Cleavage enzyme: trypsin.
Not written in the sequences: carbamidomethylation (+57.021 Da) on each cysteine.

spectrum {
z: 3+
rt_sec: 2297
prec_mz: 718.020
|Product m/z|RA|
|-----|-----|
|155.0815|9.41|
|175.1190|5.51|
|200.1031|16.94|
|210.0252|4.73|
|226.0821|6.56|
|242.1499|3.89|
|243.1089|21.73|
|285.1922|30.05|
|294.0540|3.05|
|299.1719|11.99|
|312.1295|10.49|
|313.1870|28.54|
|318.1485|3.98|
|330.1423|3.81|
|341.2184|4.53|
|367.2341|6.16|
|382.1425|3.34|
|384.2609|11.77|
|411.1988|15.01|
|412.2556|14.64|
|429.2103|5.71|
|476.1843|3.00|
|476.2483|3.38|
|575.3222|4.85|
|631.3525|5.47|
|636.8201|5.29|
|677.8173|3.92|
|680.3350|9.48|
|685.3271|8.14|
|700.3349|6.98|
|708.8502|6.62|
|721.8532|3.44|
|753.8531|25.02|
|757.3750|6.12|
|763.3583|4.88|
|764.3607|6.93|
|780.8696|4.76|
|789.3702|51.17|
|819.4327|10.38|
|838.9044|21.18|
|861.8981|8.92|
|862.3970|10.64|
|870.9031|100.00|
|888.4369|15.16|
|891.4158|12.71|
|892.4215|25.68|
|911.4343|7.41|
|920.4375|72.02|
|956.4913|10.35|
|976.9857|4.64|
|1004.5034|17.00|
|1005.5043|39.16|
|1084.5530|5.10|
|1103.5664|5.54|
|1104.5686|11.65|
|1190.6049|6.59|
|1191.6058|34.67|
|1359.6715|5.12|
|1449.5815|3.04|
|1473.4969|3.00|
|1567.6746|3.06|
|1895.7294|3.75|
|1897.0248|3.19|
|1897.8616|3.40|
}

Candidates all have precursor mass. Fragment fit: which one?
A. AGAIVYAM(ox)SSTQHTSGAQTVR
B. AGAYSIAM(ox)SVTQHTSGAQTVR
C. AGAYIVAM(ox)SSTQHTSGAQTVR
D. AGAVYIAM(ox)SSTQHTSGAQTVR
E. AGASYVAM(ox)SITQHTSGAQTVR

(A)

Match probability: 99%
Fragment assignments: {"175.1190": "y1", "631.3525": "y6", "819.4327": "y8", "956.4913": "y9", "1084.5530": "y10", "636.8201": "y12^2+", "1359.6715": "y13", "680.3350": "y13^2+", "753.8531": "y14^2+", "789.3702": "y15^2+", "870.9031": "y16^2+", "920.4375": "y17^2+", "976.9857": "y18^2+", "200.1031": "b3", "313.1870": "b4", "412.2556": "b5", "575.3222": "b6", "721.8532": "y14-CH4SO^2+", "757.3750": "y15-CH4SO^2+", "838.9044": "y16-CH4SO^2+", "861.8981": "y16-H2O^2+", "888.4369": "y17-CH4SO^2+", "911.4343": "y17-H2O^2+", "1004.5034": "b11-CH4SO", "285.1922": "a4", "384.2609": "a5", "242.1499": "internal-GAI", "341.2184": "internal-GAIV", "382.1425": "internal-YAM(ox)", "862.3970": "y16-H2O^2+ M+1"}